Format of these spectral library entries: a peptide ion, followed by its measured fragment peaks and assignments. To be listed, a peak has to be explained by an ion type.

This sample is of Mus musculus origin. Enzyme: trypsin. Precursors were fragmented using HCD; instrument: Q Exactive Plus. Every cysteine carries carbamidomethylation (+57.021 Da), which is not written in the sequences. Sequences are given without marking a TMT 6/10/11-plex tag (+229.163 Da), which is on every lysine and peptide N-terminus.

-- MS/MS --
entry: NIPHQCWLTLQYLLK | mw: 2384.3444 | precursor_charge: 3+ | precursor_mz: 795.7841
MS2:
101.071; 1477 <imm(Q)>
110.071; 3550 <imm(H)>
133.042; 983 <imm(C(cam))>
136.075; 863 <imm(Y)>
159.091; 1182 <imm(W)>
230.169; 4998 <whole tag>
242.149; 827 <LQ internal>
289.095; 708 <QC internal>
344.212; 2363 <b1+>
346.206; 1932 <b4++>
376.274; 10000 <y1+>
410.235; 4026 <b5++>
429.300; 1392 <a2+>
457.295; 5801 <b2+>
489.357; 3757 <y2+>
490.250; 4099 <b6++>
583.289; 1310 <b7++>
602.441; 2979 <y3+>
639.830; 833 <b8++>
681.350; 2595 <b9-H2O++>
691.406; 2693 <b4+>
765.503; 2627 <y4+>
819.461; 728 <b5+>
876.535; 789 <y5-NH3+>
893.559; 1089 <y5+>
1006.643; 738 <y6+>
1107.691; 798 <y7+>
Reliability: very high